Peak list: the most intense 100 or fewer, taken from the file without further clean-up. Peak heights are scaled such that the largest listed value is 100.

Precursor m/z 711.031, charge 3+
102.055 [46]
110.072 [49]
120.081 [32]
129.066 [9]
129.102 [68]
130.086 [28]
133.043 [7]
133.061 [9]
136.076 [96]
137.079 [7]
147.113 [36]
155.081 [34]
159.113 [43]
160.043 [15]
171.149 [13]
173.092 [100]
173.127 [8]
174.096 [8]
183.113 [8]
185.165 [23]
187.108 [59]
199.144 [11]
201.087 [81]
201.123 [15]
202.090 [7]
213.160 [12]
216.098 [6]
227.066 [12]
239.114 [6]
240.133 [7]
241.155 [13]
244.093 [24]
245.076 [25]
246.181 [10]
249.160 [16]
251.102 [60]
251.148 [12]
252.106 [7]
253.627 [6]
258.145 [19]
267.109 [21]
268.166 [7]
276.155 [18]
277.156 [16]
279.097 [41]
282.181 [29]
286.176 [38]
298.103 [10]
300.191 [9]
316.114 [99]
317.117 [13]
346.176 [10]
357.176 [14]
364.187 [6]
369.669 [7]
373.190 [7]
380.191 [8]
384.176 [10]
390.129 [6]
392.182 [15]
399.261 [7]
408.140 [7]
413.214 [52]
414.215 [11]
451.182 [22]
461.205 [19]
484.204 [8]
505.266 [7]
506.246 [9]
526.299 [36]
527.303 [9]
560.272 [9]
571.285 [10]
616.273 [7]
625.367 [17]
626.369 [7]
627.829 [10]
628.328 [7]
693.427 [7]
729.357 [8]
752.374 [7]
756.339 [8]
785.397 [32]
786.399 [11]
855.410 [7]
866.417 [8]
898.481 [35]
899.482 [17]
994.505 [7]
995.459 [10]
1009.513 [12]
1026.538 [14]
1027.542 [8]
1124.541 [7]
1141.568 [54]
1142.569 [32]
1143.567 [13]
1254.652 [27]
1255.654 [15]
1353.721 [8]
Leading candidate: AEDYLSVVLN(+0.98)QLC(+57.02)VLHEK
Reliability: 95%
Calculated monoisotopic mass: 2130.0667 Da; Matched intensity: 86%; Cleavages seen: 13 of 17; Taxon: Homo sapiens; Neutral mass: 2130.071 Da; Residues the ladder does not order: A1-E2, Y4-V7
Labelled peaks: 147.11 [y1+ +K], 276.16 [y2+ +E], 413.21 [y3+ +H], 526.30 [y4+ +L], 625.37 [y5+ +V], 785.40 [y6+ +C(+57.02)], 898.48 [y7+ +L], 1026.54 [y8+ +Q], 1141.57 [y9+ +N(+0.98)], 571.29 [y9++], 1254.65 [y10+ +L], 627.83 [y10++], 1353.72 [y11+ +V], 201.09 [b2+ +AE], 316.11 [b3+ +D], 129.10 [y1-H2O+], 130.09 [y1-NH3+], 258.15 [y2-H2O+], 1009.51 [y8-NH3+], 1124.54 [y9-NH3+], 298.10 [b3-H2O+], 173.09 [a2+], 159.11 [int. SV-CO], 171.15 [int. VV-CO], 173.13 [int. LS-CO], 183.11 [int. LS-H2O], 185.17 [int. VL-CO], 187.11 [int. SV], 199.14 [int. VV], 201.12 [int. LS], 213.16 [int. VL], 216.10 [int. N(+0.98)Q-CO], 227.07 [int. ED-H2O], 239.11 [int. HE-CO], 244.09 [int. N(+0.98)Q], 245.08 [int. ED], 249.16 [int. YL-CO], 251.10 [int. DY-CO], 251.15 [int. LH], 267.11 [int. HE], 268.17 [int. SVV-H2O], 277.16 [int. YL], 279.10 [int. DY], 282.18 [int. LSV-H2O], 286.18 [int. SVV], 300.19 [int. LSV], 346.18 [int. YLS-H2O], 357.18 [int. LN(+0.98)Q], 364.19 [int. YLS], 373.19 [int. LC(+57.02)V], 380.19 [int. LHE], 390.13 [int. EDY-H2O], 392.18 [int. DYL], 399.26 [int. LSVV], 408.14 [int. EDY], 102.06 [Imm-E], 110.07 [Imm-H], 133.04 [Imm-C(cam)], 136.08 [Imm-Y], 137.08 [Imm-Y 13C], 174.10 [a2+ 13C], 202.09 [b2+ 13C], 252.11 [int. DY-CO 13C], 317.12 [b3+ 13C], 414.22 [y3+ 13C], 527.30 [y4+ 13C], 626.37 [y5+ 13C], 628.33 [y10++ 13C], 786.40 [y6+ 13C], 899.48 [y7+ 13C], 1027.54 [y8+ 13C], 1142.57 [y9+ 13C], 1143.57 [y9+ 13C2], 1255.65 [y10+ 13C]

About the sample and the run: Species: Homo sapiens. Sample conditions: material: peripheral blood mononuclear cell culture supernatant; treatment: untreated control; extract: secreted proteins; method: Q Exactive shotgun proteomics. Ion dissociation was performed by HCD.